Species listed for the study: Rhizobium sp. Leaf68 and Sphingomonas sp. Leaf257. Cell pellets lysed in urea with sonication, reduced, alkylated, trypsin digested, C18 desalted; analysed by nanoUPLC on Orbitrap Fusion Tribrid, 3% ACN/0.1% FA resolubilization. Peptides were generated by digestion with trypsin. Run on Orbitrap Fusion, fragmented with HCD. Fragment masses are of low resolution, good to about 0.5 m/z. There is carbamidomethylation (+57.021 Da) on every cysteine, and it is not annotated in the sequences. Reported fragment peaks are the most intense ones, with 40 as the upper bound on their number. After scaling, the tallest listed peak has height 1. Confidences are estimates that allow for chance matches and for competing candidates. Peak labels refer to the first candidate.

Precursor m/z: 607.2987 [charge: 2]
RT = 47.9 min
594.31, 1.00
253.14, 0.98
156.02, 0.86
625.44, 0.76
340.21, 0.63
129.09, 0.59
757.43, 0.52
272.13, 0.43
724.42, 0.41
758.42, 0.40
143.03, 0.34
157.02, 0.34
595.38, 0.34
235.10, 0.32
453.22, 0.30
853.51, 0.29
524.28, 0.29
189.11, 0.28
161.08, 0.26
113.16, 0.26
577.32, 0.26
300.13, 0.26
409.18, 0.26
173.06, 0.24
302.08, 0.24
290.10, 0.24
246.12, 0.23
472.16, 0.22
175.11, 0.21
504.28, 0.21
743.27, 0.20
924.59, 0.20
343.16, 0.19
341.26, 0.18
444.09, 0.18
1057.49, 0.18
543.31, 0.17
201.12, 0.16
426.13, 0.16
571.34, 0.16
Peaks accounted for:
156.02	y_1+ +H
253.14	y_2+ +P
340.21	y_3+ +S
453.22	y_4+ +I
524.28	y_5+ +A
625.44	y_6+ +T
724.42	y_7+ +V
853.51	y_8+ +E
924.59	y_9+ +A
189.11	b_2+ +GM
290.10	b_3+ +T
235.10	y_2-H2O+
504.28	y_10-H2O++
272.13	b_3-H2O+
343.16	b_4-H2O+
472.16	b_5-H2O+
571.34	b_6-H2O+
743.27	b_8-H2O+
161.08	a_2+
Best match: GMTAEVTAISPH
Confidence: 0.99
Mods: none; Elemental formula: C51H84N14O18S; Mass error: +1.6 ppm; Intensity explained: 53%; Backbone bonds with an ion: 10 of 11; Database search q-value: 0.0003; Precursor neutral mass: 1212.583 Da; Order not fixed by the main ion series: G1-M2